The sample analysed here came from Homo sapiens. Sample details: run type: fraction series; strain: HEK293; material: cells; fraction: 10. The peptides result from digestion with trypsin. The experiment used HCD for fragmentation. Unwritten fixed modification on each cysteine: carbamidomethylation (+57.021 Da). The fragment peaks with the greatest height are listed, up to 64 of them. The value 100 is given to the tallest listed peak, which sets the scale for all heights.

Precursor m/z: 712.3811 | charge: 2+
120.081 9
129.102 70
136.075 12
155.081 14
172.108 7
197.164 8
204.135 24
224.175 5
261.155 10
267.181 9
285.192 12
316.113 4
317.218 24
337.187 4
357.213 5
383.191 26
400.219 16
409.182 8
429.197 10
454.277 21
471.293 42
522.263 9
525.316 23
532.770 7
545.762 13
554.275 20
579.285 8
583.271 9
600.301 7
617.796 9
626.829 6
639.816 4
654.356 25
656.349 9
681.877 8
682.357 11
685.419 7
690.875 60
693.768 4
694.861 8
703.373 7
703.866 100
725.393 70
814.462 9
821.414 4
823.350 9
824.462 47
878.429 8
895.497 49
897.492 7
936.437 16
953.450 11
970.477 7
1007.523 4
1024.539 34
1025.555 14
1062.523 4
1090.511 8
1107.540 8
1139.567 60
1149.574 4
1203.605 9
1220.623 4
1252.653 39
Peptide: [+43.0058]-KLDEAVAEAHLGK
P(correct): 99%
Mods: carbamylation on the N-terminus
Molecular formula: C61H102N18O21
Calculated monoisotopic mass: 1422.7467 Da
Taxon: Homo sapiens
Neutral mass: 1422.748 Da
Residues whose order the peaks leave open: G12-K13
Peak assignments: 129.102 -> y1-H2O, 172.108 -> b1, 204.135 -> y2, 267.181 -> b2-H2O, 285.192 -> b2, 316.113 -> internal DEA, 317.218 -> y3, 383.191 -> b3-NH3, 400.219 -> b3, 409.182 -> internal AEAH, 429.197 -> internal LDEA, 454.277 -> y4, 525.316 -> y5, 545.762 -> b10-NH3++, 554.275 -> b10++, 583.271 -> b5-NH3, 600.301 -> b5, 626.829 -> y12++, 654.356 -> y6, 703.373 -> precursor-H2O++, 703.866 -> precursor-NH3++, 725.393 -> y7, 824.462 -> y8, 895.497 -> y9, 953.450 -> b9-NH3, 970.477 -> b9, 1007.523 -> y10-NH3, 1024.539 -> y10, 1090.511 -> b10-NH3, 1107.540 -> b10, 1139.567 -> y11, 1203.605 -> b11-NH3, 1220.623 -> b11, 1252.653 -> y12